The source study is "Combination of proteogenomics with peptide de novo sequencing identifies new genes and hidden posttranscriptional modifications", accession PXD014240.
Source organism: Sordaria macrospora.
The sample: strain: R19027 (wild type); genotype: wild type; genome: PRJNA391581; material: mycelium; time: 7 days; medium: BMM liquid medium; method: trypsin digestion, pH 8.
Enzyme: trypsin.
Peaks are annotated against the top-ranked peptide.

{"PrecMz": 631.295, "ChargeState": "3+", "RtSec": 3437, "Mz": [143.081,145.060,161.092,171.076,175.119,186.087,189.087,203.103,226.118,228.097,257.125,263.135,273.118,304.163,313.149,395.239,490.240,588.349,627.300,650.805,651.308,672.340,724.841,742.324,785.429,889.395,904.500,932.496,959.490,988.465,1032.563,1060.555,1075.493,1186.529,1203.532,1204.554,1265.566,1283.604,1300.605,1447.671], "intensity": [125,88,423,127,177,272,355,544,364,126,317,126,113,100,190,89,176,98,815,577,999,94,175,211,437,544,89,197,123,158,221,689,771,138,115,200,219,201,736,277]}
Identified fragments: 175.12 -> y1 +R | 304.16 -> y2 +E | 490.24 -> y3 +W | 627.30 -> y4 +H | 742.32 -> y5 +D | 889.40 -> y6 +F | 988.47 -> y7 +V | 1075.49 -> y8 +S | 1300.61 -> y10 +PQ | 650.81 -> y10^2 | 1447.67 -> y11 +F | 189.09 -> b2 +TS | 1265.57 -> b12 | 1186.53 -> y9-NH3 | 171.08 -> b2-H2O | 228.10 -> b3-H2O | 161.09 -> a2 | 145.06 -> internal SG | 186.09 -> internal GQ | 226.12 -> internal PQ | 257.13 -> internal GQA | 273.12 -> internal SGQ | 313.15 -> internal PQS
Peptide: TSGQAFPQSVFDHWER (99%)
PTMs: none
Calculated mass: 1890.8649 Da
Share of listed intensity explained: 62%
Organism: Sordaria macrospora
Observed mass: 1890.863 Da
Termini: one end was not made by the enzyme
Order not shown by the fragments: T1-S2, G3-A5, P7-Q8